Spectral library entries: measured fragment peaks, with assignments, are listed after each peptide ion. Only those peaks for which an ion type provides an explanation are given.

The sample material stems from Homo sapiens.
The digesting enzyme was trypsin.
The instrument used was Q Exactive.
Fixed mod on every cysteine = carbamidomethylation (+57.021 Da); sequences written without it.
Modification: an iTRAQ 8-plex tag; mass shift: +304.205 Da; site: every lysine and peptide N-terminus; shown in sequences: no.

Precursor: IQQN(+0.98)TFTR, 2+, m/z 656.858
[
112.087(125) = R-NH3 immonium
158.093(198) = y1-NH3
175.119(985) = y1
259.139(164) = y2-NH3
276.168(141) = y2
390.299(224) = a1
418.293(889) = b1
524.283(999) = y4
546.352(296) = b2
639.303(125) = y5
648.347(140) = prec-NH3²⁺
750.347(96) = y6-NH3
767.370(238) = y6
789.434(222) = b4
877.417(116) = y7-H2O
878.398(173) = y7-NH3
895.424(469) = y7
]
Confidence: almost certain, 99%

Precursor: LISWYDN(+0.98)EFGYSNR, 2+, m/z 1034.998
[
112.087(42) = R-NH3 immonium
136.076(145) = Y immonium
158.092(59) = y1-NH3
159.092(85) = W immonium
175.119(196) = y1
272.135(41) = y2-NH3
359.167(38) = y3-NH3
376.193(41) = y3
390.298(175) = a1
418.293(999) = b1
503.380(75) = a2
531.377(218) = b2
600.402(86) = b3-H2O
618.406(79) = b3
743.345(126) = y6
854.374(40) = y7-H2O
855.365(49) = y7-NH3
872.390(455) = y7
970.400(50) = y8-NH3
987.418(213) = y8
1082.586(44) = b6
1102.438(42) = y9
1265.501(37) = y10
1538.614(48) = y12
1539.614(53) = y12+i
1651.710(42) = y13
]
Confidence: almost certain, 99%

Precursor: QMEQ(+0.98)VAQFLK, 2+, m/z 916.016
[
102.055(94) = E immonium
305.209(386) = intact tag
405.274(131) = a1
433.267(660) = b1
451.315(999) = y1
536.315(102) = a2
564.307(220) = b2
564.398(147) = y2
693.350(344) = b3
822.389(438) = b4
910.558(93) = y5
921.459(222) = b5
992.497(183) = b6
1120.558(171) = b7
]
Confidence: almost certain, 99%

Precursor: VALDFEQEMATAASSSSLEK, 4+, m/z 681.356
[
101.071(125) = Q immonium
102.055(247) = E immonium
104.053(188) = M immonium
155.081(105) = AT-H2O internal
173.092(159) = AT internal
226.119(328) = ATA-H2O internal
240.098(209) = EQ-H2O internal
244.130(92) = ATA internal
258.108(287) = EQ internal
277.118(135) = FE internal
300.156(85) = ALD internal
305.209(245) = intact tag
376.285(68) = a1
404.278(749) = b1
451.315(818) = y1
475.315(571) = b2
562.347(220) = y2-H2O
580.358(626) = y2
588.399(318) = b3
693.441(204) = y3
703.427(999) = b4
780.475(163) = y4
850.494(311) = b5
867.508(101) = y5
954.539(72) = y6
979.539(310) = b6
1041.572(92) = y7
1107.599(103) = b7
1236.641(139) = b8
]
Confidence: almost certain, 99%

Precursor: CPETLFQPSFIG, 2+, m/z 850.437
[
101.071(126) = Q immonium
305.209(216) = intact tag
310.140(179) = PET-H2O internal
314.150(510) = PSF-H2O internal
328.150(114) = PET internal
332.160(411) = PSF internal
437.246(170) = a1
465.240(999) = b1
520.276(137) = y5
691.333(173) = b3
774.372(284) = b4-H2O
792.382(299) = b4
877.470(94) = a5
887.454(123) = b5-H2O
905.467(486) = b5
1052.536(220) = b6
1180.598(202) = b7
]
Confidence: almost certain, 99%